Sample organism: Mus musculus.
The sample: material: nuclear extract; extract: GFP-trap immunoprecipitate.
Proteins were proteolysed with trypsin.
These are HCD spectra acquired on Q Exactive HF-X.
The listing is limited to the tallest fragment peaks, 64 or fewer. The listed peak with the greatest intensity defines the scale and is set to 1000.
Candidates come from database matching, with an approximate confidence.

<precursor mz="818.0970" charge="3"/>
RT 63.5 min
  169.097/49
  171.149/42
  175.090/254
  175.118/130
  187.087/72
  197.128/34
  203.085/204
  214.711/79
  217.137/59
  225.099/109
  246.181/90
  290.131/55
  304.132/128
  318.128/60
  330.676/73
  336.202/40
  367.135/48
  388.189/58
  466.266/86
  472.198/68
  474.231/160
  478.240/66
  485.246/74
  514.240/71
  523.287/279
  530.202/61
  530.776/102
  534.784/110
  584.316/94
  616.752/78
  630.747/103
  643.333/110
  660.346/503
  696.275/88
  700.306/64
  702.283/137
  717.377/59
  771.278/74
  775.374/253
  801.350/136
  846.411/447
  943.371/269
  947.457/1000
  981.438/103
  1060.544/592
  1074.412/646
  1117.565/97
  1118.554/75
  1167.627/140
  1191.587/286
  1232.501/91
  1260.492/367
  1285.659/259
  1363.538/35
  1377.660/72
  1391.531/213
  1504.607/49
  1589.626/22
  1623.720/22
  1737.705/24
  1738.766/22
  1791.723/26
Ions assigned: y7 at 947.457 | y8 at 1060.544 | y6 at 846.411 | y11 at 1285.659 | y7²⁺ at 474.231 | b10 at 1167.627 | y1 at 175.118 | b9²⁺ at 534.784 | y11²⁺ at 643.333 | y8²⁺ at 530.776 | y9 at 1117.565 | b10²⁺ at 584.316 | y19-H2O²⁺ at 1118.554 | b8²⁺ at 478.240 | y5 at 717.377 | a2 at 171.149 | b3 at 336.202
Possible sequences:
* VVHDYRQGIVPAGLTENELWR (0.99)
Precursor mass error: +1.3 ppm; Intensity explained: 38%; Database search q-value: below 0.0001; Observed mass: 2451.269 Da
Likely interfering peptide: AMTWSHNDMWMLTADHGGYVK (3+), giving b2 at 203.085 | y2 at 246.181 | b3 at 304.132 | y4 at 466.266 | y5 at 523.287 | y6 at 660.346 | y7 at 775.374 | b8 at 943.371 | b9 at 1074.412 | y11 at 1191.587 | b10 at 1260.492 | y12 at 1377.660 | b11 at 1391.531 | y14 at 1623.720 | b15 at 1791.723